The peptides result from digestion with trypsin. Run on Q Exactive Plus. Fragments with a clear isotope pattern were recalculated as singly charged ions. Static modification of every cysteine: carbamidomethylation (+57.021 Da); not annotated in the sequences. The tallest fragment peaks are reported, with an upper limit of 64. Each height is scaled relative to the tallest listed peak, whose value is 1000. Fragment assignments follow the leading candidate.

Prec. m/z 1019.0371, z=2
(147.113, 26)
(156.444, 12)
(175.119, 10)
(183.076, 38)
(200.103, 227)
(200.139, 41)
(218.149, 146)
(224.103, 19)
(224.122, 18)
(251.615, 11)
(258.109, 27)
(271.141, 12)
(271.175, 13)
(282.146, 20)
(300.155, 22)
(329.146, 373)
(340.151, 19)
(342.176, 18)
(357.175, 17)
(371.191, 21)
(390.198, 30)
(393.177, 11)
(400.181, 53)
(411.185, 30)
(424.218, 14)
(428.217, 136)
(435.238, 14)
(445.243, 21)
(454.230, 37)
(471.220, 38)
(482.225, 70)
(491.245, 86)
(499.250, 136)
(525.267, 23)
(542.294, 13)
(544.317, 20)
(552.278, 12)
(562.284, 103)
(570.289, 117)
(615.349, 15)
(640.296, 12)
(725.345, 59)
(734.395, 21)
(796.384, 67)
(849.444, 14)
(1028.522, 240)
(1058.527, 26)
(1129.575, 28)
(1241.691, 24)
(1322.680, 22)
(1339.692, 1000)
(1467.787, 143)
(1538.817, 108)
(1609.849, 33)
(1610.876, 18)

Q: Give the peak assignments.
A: {"147.113": "y1", "183.076": "b2-NH3", "200.103": "b2", "200.139": "y2-H2O", "218.149": "y2", "258.109": "internal QE", "271.175": "internal AAK", "282.146": "internal EVA-H2O", "300.155": "internal EVA", "329.146": "b3", "357.175": "internal QEV", "371.191": "internal EVAA", "390.198": "y4", "393.177": "internal YATG", "411.185": "b4-NH3", "428.217": "b4", "445.243": "internal PLAY", "482.225": "b5-NH3", "491.245": "y5", "499.250": "b5", "542.294": "a6", "544.317": "internal PLAYV", "552.278": "b6-H2O", "562.284": "y6", "570.289": "b6", "615.349": "internal PLAYVA", "725.345": "y7", "734.395": "y14++", "796.384": "y8", "1058.527": "y10", "1241.691": "b12", "1339.692": "y13", "1467.787": "y14", "1538.817": "y15", "1609.849": "y16"}

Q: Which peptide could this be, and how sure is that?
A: AQEVAAKPLAYVAYATGDAK
P(correct): 0.99

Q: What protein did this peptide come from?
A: Histidine--tRNA ligase (hisS, A0A060HMQ5), residues 363 to 382.

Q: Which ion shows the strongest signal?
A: The peak at m/z 1339.692 is y13: the last 13 residues (PLAYVAYATGDAK), charge 1+.

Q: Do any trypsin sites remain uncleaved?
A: No missed sites.

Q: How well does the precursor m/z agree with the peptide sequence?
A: Against the calculated m/z of 1019.0362, the error is +0.9 ppm.